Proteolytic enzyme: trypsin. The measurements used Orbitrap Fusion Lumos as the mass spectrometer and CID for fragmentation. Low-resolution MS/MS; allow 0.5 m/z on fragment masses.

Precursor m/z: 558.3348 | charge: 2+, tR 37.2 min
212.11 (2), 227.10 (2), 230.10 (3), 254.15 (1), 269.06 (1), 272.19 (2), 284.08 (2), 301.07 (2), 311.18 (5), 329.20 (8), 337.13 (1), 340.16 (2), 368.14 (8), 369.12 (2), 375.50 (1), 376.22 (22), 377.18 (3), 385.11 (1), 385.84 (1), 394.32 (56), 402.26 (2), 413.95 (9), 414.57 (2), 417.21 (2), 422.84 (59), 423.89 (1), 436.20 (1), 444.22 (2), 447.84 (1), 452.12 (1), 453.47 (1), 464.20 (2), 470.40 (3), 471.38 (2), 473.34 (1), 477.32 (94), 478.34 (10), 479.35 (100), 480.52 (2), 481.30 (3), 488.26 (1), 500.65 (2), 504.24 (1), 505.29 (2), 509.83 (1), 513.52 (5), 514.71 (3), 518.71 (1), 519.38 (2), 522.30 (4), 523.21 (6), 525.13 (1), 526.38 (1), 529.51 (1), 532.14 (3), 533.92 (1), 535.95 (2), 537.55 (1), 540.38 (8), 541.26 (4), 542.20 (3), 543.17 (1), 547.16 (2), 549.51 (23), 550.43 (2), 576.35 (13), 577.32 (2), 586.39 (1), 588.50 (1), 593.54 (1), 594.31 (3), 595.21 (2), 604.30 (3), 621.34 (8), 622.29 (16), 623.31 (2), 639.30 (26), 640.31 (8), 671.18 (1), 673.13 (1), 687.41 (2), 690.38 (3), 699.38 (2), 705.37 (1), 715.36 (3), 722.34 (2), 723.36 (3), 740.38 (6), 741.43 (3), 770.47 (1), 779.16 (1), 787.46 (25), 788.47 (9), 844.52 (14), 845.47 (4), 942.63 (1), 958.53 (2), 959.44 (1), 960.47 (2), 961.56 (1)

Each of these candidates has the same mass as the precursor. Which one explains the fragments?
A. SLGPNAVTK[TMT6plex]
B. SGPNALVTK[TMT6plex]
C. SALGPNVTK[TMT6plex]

It's C: SALGPNVTK[TMT6plex].

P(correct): 99%
Peak identities: 376.22: y1 | 477.32: y2 | 576.35: y3 | 690.38: y4 | 787.46: y5 | 394.32: y5++ | 844.52: y6 | 422.84: y6++ | 479.35: y7++ | 272.19: b3 | 329.20: b4 | 540.38: b6 | 639.30: b7 | 740.38: b8 | 413.95: y6-H2O++ | 311.18: b4-H2O | 522.30: b6-H2O | 523.21: b6-NH3 | 621.34: b7-H2O | 622.29: b7-NH3 | 723.36: b8-NH3 | 549.51: prec-H2O++ | 377.18: y1 M+1 | 478.34: y2 M+1 | 577.32: y3 M+1 | 623.31: b7-NH3 M+1 | 640.31: b7 M+1 | 741.43: b8 M+1 | 788.47: y5 M+1 | 845.47: y6 M+1